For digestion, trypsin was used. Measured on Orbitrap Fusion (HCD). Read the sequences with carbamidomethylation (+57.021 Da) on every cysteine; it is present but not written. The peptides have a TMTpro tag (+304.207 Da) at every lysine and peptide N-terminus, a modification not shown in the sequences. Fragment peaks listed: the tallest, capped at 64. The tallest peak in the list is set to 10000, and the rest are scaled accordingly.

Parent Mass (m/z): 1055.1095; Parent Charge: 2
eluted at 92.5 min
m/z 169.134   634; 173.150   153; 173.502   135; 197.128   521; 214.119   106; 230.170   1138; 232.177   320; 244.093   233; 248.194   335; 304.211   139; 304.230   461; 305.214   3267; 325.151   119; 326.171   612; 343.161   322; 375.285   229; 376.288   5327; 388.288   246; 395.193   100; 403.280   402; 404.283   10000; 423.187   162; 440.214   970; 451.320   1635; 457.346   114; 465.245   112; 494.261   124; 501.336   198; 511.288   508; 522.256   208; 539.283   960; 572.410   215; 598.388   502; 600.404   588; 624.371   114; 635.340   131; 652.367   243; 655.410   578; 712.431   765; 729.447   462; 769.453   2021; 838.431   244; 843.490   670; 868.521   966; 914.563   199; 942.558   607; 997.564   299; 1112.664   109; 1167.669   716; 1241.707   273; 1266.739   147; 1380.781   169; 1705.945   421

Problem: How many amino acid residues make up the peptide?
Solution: Number of residues: 15.

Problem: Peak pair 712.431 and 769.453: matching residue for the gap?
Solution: gap=57.022; residue=glycine (G); residue mass=57.021

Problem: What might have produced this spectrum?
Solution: VPVENVLGEVGGGFK [high, 99%]

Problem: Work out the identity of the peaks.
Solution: {"y1+": 451.320, "y2+": 598.388, "y3+": 655.410, "y4+": 712.431, "y5+": 769.453, "y6+": 868.521, "y7+": 997.564, "y9+": 1167.669, "y10+": 1266.739, "y11+": 1380.781, "y14+": 1705.945, "b1+": 404.283, "b2+": 501.336, "b3+": 600.404, "b4+": 729.447, "b5+": 843.490, "b6+": 942.558, "b8+": 1112.664, "b9+": 1241.707, "a1+": 376.288, "a3+": 572.410, "a6+": 914.563, "internal-PV-CO": 169.134, "internal-PV": 197.128, "internal-NV": 214.119, "internal-EN": 244.093, "internal-VEN-H2O": 325.151, "internal-PVE": 326.171, "internal-VEN": 343.161, "internal-PVEN": 440.214, "internal-PVENV": 539.283, "internal-PVENVL": 652.367, "tag ion": 305.214}

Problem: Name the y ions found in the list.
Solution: y1, y2, y3, y4, y5, y6, y7, y9, y10, y11 and y14.

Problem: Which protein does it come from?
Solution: Complex I assembly factor ACAD9, mitochondrial (Acad9, B1WC61), residues 284 to 298.